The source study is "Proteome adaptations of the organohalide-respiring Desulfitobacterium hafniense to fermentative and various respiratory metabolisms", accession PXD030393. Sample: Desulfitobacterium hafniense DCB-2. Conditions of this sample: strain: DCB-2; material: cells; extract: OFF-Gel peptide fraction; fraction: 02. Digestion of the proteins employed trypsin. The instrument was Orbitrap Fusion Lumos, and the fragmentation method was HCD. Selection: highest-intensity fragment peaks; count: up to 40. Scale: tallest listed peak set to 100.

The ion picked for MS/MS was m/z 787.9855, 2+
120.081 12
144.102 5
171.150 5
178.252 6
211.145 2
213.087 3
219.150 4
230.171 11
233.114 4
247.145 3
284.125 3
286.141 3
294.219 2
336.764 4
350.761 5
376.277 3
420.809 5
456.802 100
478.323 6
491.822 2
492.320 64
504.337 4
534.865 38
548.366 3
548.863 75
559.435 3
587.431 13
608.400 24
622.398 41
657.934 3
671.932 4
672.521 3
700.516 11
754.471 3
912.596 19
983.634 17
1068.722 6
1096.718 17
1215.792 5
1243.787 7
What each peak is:
- immonium F, 120.081
- LP internal, 211.145
- PD internal, 213.087
- FV-CO internal, 219.150
- tag ion, 230.171
- y2, 233.114
- FV internal, 247.145
- PDA internal, 284.125
- b5++, 492.320
- b6++, 548.863
- a1, 559.435
- b1, 587.431
- b7++, 622.398
- b8++, 671.932
- a2, 672.521
- b2, 700.516
- b4, 912.596
- b5, 983.634
- a6, 1068.722
- b6, 1096.718
- a7, 1215.792
- b7, 1243.787
Leading candidate: [+229.1629]-K[+229.1629]LPDALFVVD
Posterior probability: 0.99
Mods: a TMT 6/10/11-plex tag on the N-terminus and a TMT 6/10/11-plex tag on K1
Molecular formula: C69[13C]8H125N13[15N]2O19
Explained intensity: 59%
Backbone bonds with an ion: 7 of 9
Source protein: Small ribosomal subunit protein uS2 (rpsB, B8FRG5)
Protein's organism: Desulfitobacterium hafniense
Neutral mass: 1573.956 Da
Specificity: one end was not made by the enzyme
Order not fixed by the main ion series: P3-D4, V9-D10